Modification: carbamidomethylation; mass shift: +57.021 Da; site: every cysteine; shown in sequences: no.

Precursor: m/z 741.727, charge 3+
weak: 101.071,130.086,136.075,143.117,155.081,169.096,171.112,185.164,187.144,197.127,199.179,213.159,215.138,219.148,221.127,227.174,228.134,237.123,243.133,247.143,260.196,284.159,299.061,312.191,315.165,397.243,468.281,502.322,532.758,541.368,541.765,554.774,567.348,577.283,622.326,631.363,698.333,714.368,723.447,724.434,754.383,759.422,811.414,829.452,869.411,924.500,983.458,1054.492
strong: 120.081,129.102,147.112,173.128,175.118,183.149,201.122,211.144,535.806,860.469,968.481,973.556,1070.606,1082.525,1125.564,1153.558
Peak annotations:
147.112: y1
260.196: y2
187.144: y3++
502.322: y4
631.363: y5
759.422: y6
860.469: y7
973.556: y8
1070.606: y9
535.806: y9++
201.122: b2
968.481: b8
1082.525: b9
541.765: b9++
1153.558: b10
577.283: b10++
129.102: y1-H2O
130.086: y1-NH3
284.159: b3-H2O
221.127: b4-NH3++
532.758: b9-H2O++
173.128: a2
1125.564: a10
169.096: internal AP
183.149: internal PI-CO
197.127: internal IT-H2O
199.179: internal LI-CO
211.144: internal PI
215.138: internal IT
227.174: internal LI
243.133: internal EL
312.191: internal PIT
698.333: internal PITQEE
101.071: Imm-Q
120.081: Imm-F
Leading candidate: VTTRFTFDNAPITQEELIK [very strong, 99%]
Modifications: none; Formula: C100H159N25O32; Share of listed intensity explained: 71%; Bond coverage: 12 of 18; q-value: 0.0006; Measured neutral mass: 2222.159 Da

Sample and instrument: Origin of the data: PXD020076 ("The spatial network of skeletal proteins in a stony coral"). The sample analysed here came from Stylophora pistillata. Sample conditions: material: skeleton (cleaned skeletal powder); treatment: BS3 cross-linking; extract: EDTA-insoluble skeletal organic matrix. Proteolysis was carried out with trypsin. What were the spectra measured on? Q Exactive HF.